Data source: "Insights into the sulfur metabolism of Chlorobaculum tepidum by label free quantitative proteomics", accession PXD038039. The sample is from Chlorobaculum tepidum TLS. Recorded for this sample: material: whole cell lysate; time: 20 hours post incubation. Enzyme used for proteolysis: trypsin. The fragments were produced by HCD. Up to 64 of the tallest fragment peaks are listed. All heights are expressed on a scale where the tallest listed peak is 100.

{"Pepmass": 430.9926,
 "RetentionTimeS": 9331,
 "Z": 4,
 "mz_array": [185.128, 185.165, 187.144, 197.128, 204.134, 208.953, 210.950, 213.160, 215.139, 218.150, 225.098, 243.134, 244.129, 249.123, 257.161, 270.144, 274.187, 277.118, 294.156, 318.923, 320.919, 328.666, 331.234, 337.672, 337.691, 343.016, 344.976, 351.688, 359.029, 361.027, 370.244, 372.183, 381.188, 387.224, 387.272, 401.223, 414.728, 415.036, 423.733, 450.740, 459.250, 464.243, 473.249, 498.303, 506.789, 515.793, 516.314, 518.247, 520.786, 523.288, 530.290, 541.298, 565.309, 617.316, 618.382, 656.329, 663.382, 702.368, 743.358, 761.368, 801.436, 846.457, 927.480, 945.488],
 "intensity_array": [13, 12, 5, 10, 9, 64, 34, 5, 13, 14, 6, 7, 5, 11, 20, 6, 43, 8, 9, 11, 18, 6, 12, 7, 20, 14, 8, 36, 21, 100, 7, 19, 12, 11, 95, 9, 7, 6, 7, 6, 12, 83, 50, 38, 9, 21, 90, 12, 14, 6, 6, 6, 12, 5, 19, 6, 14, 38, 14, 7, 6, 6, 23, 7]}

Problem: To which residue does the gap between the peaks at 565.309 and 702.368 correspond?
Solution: For a gap of 137.059, the match is histidine (H), with residue mass 137.059.

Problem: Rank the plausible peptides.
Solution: AISHGVHVGSIFELVR, near certain

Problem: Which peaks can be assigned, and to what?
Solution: 387.272: y3; 516.314: y4; 464.243: b10-H2O²⁺; 473.249: b10²⁺; 274.187: y2; 498.303: y4-H2O; 702.368: b7; 351.688: b7²⁺; 927.480: b10-H2O; 257.161: y2-NH3; 663.382: y5; 520.786: b11-H2O²⁺; 185.128: b2; 215.139: int. EL-CO; 381.188: int. SHGV; 565.309: b6; 185.165: int. LV-CO; 249.123: int. FE-CO; 294.156: int. HGV; 401.223: b8²⁺; 277.118: int. FE; 945.488: b10; 243.134: int. EL; 370.244: y3-NH3; 225.098: int. SH; 801.436: b8; 213.160: int. LV; 244.129: int. VGS

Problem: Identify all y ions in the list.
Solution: y2, y3, y4 and y5.

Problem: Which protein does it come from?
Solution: Tryptophan synthase alpha chain (trpA, Q8KEZ7), residues 69 to 84.

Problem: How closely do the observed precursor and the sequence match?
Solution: Error -0.4 ppm vs. calculated m/z 430.9928.

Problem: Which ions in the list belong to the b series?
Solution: b2, b6, b7, b8 and b10.